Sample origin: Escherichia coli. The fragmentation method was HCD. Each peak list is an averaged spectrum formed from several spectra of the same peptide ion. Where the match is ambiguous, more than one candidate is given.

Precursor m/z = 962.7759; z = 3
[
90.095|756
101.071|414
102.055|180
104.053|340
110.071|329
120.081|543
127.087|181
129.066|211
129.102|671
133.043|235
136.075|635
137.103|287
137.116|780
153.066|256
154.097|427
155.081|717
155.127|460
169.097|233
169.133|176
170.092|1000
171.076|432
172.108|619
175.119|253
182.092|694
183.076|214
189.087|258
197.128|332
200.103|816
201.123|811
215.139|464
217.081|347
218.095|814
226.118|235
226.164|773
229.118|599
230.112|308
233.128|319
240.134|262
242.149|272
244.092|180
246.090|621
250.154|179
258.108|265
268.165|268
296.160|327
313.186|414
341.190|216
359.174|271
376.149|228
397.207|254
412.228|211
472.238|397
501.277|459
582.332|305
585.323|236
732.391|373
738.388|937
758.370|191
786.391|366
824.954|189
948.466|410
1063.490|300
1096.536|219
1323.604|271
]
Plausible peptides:
#1 QAITSAGTGC(cm)MAALDAER(cm)YLDGLADAK(cm) (prob. 0.60)
Interpreted peaks:
[
90.095|756 ?
101.071|414 a1
102.055|180 imm. E
104.053|340 imm. M
110.071|329 ?
120.081|543 ?
127.087|181 ?
129.066|211 ?
129.102|671 ?
133.043|235 ?
136.075|635 imm. Y
137.103|287 ?
137.116|780 ?
153.066|256 ?
154.097|427 ?
155.081|717 ?
155.127|460 ?
169.097|233 ?
169.133|176 ?
170.092|1000 ?
171.076|432 ?
172.108|619 a2
175.119|253 ?
182.092|694 b2-H2O
183.076|214 b2-NH3
189.087|258 ?
197.128|332 ?
200.103|816 b2
201.123|811 ?
215.139|464 ?
217.081|347 ?
218.095|814 ?
226.118|235 ?
226.164|773 ?
229.118|599 ?
230.112|308 internal AGT
233.128|319 ?
240.134|262 ?
242.149|272 internal GLA
244.092|180 ?
246.090|621 ?
250.154|179 ?
258.108|265 internal ADA
268.165|268 ?
296.160|327 b3-NH3
313.186|414 b3
341.190|216 ?
359.174|271 ?
376.149|228 ?
397.207|254 b4-NH3
412.228|211 ?
472.238|397 ?
501.277|459 b5
582.332|305 ?
585.323|236 ?
732.391|373 ?
738.388|937 ?
758.370|191 ?
786.391|366 ?
824.954|189 ?
948.466|410 ?
1063.490|300 ?
1096.536|219 ?
1323.604|271 ?
]